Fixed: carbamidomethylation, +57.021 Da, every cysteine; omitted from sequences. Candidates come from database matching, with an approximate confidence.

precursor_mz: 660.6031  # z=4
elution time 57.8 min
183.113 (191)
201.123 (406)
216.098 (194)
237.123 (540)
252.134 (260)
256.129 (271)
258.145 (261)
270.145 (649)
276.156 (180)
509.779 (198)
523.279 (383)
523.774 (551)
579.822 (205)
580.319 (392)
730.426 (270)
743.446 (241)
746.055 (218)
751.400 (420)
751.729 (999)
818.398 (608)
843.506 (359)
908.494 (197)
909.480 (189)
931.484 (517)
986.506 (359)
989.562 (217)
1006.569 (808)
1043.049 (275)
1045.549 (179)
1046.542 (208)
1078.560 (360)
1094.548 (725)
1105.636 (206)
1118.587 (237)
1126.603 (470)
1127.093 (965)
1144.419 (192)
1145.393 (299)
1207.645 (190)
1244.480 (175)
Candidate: ISSVPAINN[Deamidated]RLEHLYLNNNSIEK, 20% / ISSVPAIN[Deamidated]NRLEHLYLNNNSIEK, 20%
The site of the modification is ambiguous.
Fragment annotation, taking the likeliest candidate:
183.113 (191) b2-H2O
201.123 (406) b2
216.098 (194) ?
237.123 (540) ?
252.134 (260) ?
256.129 (271) ?
258.145 (261) y2-H2O
270.145 (649) b3-H2O
276.156 (180) y2
509.779 (198) ?
523.279 (383) ?
523.774 (551) ?
579.822 (205) ?
580.319 (392) ?
730.426 (270) ?
743.446 (241) ?
746.055 (218) ?
751.400 (420) ?
751.729 (999) y19^3
818.398 (608) y7
843.506 (359) ?
908.494 (197) ?
909.480 (189) ?
931.484 (517) y8
986.506 (359) y16^2
989.562 (217) ?
1006.569 (808) ?
1043.049 (275) y17^2
1045.549 (179) ?
1046.542 (208) ?
1078.560 (360) y18^2
1094.548 (725) y9
1105.636 (206) ?
1118.587 (237) y19-NH3^2
1126.603 (470) ?
1127.093 (965) y19^2
1144.419 (192) ?
1145.393 (299) ?
1207.645 (190) y10
1244.480 (175) ?

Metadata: The biological material was derived from Homo sapiens. Conditions of this sample: material: aortic valve leaflet; extract: 4 M guanidine hydrochloride extract (core matrisome), deglycosylated. Protease for the digest: trypsin. The instrument in this experiment was Q Exactive HF; ions were fragmented by HCD.